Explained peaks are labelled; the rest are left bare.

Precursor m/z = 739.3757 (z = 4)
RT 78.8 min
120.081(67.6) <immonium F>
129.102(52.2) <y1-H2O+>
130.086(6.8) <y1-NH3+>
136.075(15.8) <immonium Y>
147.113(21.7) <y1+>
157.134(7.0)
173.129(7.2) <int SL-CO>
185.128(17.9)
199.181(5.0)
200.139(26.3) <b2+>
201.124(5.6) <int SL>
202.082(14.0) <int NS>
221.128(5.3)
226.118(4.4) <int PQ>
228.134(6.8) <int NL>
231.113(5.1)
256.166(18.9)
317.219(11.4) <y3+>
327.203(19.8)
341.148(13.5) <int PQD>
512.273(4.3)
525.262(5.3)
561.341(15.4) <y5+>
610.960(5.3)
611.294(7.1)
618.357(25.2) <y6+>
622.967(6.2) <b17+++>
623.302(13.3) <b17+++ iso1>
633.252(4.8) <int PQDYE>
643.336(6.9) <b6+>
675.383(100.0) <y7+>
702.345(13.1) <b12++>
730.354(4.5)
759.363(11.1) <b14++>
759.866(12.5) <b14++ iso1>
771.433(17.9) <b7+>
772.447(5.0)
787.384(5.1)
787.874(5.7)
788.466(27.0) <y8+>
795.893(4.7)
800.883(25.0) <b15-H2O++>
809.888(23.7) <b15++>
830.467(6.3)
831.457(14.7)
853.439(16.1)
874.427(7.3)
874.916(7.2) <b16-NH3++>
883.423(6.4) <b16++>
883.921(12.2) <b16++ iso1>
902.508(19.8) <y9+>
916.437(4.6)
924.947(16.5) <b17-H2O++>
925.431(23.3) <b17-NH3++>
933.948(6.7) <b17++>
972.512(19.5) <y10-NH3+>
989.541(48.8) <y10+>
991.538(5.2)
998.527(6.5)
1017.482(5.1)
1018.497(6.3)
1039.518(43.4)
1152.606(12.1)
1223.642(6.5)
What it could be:
- AKENSLKPQDYEGGTFTVSNLGGPFGIK [99%]
Modifications: none | Theoretical neutral mass: 2953.4822 Da | Matched intensity: 73% | Taxon: Solanum lycopersicum | Order not shown by the fragments: A1-K2, E3-L6, P8-E12, P24-F25, G26-I27

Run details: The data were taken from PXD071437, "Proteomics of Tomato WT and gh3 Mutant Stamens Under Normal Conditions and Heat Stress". The origin of the sample is Solanum lycopersicum. Proteins were cut into peptides with trypsin. Instrument: Q Exactive.